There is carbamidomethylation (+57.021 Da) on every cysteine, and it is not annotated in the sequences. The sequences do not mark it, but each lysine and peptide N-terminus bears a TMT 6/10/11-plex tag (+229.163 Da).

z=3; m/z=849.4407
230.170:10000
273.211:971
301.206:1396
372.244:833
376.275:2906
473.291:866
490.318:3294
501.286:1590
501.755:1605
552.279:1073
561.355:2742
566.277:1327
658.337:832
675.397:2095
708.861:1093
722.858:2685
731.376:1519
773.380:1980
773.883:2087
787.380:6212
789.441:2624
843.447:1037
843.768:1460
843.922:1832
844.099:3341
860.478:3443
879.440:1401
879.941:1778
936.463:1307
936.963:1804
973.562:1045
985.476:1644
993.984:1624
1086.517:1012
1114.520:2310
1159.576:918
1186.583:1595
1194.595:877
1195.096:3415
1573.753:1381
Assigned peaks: {"y(1) +K": 376.275, "y(2) +N": 490.318, "y(3) +A": 561.355, "y(4) +N": 675.397, "y(5) +N": 789.441, "y(6) +A": 860.478, "y(7) +I": 973.562, "b(1) +A": 301.206, "b(2) +A": 372.244, "b(3) +E": 501.286, "b(5) +TE": 731.376, "b(7) 2+ +RD": 501.755, "b(8) 2+ +E": 566.277, "b(10) 2+ +LA": 658.337, "b(11) 2+ +E": 722.858, "b(12) +E": 1573.753, "b(12) 2+": 787.380, "b(13) 2+ +I": 843.922, "b(14) 2+ +A": 879.440, "b(15) 2+ +N": 936.463, "b(7)-NH3": 985.476, "b(8)-NH3": 1114.520, "a(1)": 273.211, "a(3)": 473.291, "p-NH3 3+": 843.768, "tag ion": 230.170, "p-NH3 3+ iso1": 844.099, "b(14) 2+ iso1": 879.941, "b(15) 2+ iso1": 936.963}
Leading candidate: AAETERDELAEEIANNANK [0.99]
Modified residues: only the fixed ones
Monoisotopic mass: 2545.3026 Da
Explained intensity: 80%
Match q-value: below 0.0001
Observed mass: 2545.300 Da

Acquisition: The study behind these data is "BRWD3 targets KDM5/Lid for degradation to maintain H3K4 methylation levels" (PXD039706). The sample was sourced from Drosophila melanogaster. Conditions of this sample: material: embryos; time: 18-24 h after egg laying; extract: anti-HA immunoprecipitation; mixed conditions: BRWD3-HA IP and Oregon-R control IP, 3 replicates each. For digestion, trypsin was used. The measurements used Orbitrap Fusion as the mass spectrometer and HCD for fragmentation.